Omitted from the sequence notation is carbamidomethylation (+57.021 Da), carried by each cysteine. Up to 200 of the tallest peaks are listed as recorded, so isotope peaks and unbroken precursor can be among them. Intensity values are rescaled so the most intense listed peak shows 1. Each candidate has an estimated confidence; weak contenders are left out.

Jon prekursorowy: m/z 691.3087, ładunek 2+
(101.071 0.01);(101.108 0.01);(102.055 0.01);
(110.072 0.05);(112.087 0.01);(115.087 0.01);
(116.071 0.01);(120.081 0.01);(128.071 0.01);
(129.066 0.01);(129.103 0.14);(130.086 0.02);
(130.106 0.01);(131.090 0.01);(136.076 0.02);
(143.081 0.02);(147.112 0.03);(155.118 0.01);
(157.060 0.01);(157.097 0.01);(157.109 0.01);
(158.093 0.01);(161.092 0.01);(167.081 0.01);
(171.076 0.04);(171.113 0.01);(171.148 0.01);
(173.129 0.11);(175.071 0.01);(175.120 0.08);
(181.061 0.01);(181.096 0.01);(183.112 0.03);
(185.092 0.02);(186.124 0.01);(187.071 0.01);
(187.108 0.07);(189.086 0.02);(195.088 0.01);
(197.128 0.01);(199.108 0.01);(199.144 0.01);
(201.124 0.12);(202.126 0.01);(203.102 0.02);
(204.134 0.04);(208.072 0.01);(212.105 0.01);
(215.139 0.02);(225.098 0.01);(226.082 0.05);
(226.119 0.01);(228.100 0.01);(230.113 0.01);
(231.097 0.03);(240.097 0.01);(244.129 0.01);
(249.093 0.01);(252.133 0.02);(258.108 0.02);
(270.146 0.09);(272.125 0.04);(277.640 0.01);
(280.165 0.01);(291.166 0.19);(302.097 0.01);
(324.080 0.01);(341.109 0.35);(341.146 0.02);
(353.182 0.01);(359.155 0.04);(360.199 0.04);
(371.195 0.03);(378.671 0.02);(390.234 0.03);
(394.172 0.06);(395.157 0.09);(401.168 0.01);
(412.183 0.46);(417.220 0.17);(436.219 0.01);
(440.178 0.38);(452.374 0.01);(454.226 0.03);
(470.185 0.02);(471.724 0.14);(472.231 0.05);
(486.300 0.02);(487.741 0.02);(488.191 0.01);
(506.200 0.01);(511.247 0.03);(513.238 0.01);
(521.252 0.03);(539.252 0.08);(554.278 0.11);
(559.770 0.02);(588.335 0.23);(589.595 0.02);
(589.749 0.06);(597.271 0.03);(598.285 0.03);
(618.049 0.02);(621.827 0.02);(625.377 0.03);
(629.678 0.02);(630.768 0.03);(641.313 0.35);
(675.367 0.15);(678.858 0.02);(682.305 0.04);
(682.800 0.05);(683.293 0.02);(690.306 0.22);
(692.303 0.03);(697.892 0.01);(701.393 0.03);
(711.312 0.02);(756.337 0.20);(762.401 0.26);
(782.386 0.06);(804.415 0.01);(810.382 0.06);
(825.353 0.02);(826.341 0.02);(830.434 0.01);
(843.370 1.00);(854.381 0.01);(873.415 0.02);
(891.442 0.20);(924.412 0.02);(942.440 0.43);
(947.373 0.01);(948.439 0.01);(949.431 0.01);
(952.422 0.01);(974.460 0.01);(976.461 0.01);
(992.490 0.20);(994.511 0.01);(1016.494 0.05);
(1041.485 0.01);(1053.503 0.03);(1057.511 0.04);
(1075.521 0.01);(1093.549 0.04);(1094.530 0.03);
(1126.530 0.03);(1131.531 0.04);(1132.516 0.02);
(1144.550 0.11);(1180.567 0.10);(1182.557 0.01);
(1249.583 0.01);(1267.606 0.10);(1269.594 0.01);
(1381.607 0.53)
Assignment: [-17.0265]-QNDVVSDSHGGQR (prob. 99%)
Molecular formula: C54H84N20O23
Mass error: +0.7 ppm
Matched intensity: 52%
Bonds covered: 10 of 12
Observed mass: 1380.603 Da
Fragment ions:
101.071: imm(Q)
110.072: imm(H)
112.087: imm(R-NH3)
157.109: y(1)-H2O
158.093: y(1)-NH3
171.148: internal VV-CO
175.120: y(1)
187.108: internal VS
195.088: internal HG
199.144: internal VV
208.072: b(2)-H2O
225.098: internal SH
226.082: b(2)
324.080: b(3)-NH3
341.109: b(3)
360.199: y(3)
378.671: y(7)(2+)
412.183: a(4)
417.220: y(4)
440.178: b(4)
471.724: y(9)(2+)
521.252: y(10)(2+)
539.252: b(5)
554.278: y(5)
641.313: y(6)
682.305: precursor-H2O(2+)
682.800: precursor-NH3(2+)
756.337: y(7)
825.353: y(8)-H2O
826.341: y(8)-NH3
843.370: y(8)
942.440: y(9)
1381.607: precursor

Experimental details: Sample organism: Trypanosoma brucei. Experimental condition: material: cells; time: bloodstream form. Digestion protease: trypsin. Spectra from Q Exactive. The software merged each recognised isotope cluster into one peak at charge 1.